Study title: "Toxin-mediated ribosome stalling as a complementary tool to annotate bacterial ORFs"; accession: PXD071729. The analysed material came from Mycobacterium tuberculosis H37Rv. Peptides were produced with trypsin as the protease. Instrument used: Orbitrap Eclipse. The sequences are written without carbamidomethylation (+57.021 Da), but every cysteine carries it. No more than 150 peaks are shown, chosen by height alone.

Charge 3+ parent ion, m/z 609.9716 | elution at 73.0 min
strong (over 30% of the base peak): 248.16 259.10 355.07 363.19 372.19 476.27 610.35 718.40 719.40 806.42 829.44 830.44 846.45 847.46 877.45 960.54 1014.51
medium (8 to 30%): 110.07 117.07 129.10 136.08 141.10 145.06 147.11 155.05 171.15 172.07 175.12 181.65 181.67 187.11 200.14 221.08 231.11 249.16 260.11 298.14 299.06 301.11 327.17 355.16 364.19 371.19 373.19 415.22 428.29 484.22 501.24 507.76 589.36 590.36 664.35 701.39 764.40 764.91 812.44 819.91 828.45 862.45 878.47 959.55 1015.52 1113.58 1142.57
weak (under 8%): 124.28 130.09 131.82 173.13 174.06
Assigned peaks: y(1) 175.12; y(6) 664.35; y(8) 806.42; y(9) 877.45; y(10) 1014.51; y(10)++ 507.76; y(11) 1113.58; y(15)++ 764.40; b(2) 172.07; b(3) 301.11; y(16)-H2O++ 819.91; b(2)-NH3 155.05; immonium H 110.07; immonium Y 136.08; y(10) M+1 1015.52
Best match: NGEVDTVVHAAAASYAPR, probable
PTMs: none; Molecular formula: C78H122N24O27; Precursor mass error: +1.0 ppm; Intensity explained: 18%; Bonds covered: 8 of 17; Organism: Mycobacterium tuberculosis; Order not shown by the fragments: N1-G2, V4-V7, A13-P17
Probable second peptide in the scan: SGNLQELIDTK [z=2] - b(2) 145.06; y(1) 147.11; y(2) 248.16; b(3) 259.10; y(3) 363.19; b(4) 372.19; y(4) 476.27; y(5) 589.36; y(6) 718.40; y(7) 846.45